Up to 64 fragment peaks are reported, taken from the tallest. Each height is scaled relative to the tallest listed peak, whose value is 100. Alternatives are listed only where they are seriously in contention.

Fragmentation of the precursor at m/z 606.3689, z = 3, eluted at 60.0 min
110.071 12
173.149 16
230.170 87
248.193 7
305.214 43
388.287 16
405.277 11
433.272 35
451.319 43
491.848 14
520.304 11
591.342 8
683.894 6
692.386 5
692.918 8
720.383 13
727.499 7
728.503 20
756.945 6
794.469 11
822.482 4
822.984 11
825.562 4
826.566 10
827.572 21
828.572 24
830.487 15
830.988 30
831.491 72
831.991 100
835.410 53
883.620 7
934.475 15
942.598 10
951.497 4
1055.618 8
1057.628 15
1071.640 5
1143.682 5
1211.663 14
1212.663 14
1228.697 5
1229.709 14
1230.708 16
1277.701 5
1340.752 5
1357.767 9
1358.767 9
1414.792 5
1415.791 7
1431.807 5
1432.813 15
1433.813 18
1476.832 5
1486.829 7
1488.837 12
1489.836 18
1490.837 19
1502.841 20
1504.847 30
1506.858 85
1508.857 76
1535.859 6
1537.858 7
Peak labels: 451.319: y1 +K[TMTpro] | 883.620: y2 +K[TMTpro] | 491.848: y3++ +V | 692.918: y7++ | 433.272: b1 +[TMTpro]-Q | 520.304: b2 +S | 591.342: b3 +A | 720.383: b4 +E | 835.410: b5 +D | 934.475: b6 +V | 683.894: b7++ +K[TMTpro] | 405.277: a1 | 692.386: a4 | 305.214: tag ion
Best candidate: [TMTpro]-QSAEDVK[TMTpro]K[TMTpro]
Est. probability: 99%
Calculated mass: 1816.0876 Da
Mass error: -1.5 ppm
Taxon: Homo sapiens
Neutral mass: 1816.085 Da
Order taken from the database: none

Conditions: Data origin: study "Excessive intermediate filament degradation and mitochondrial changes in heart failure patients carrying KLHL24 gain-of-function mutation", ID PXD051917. Biological source: Homo sapiens. Protease used: trypsin. Setup: Orbitrap Exploris 480, HCD.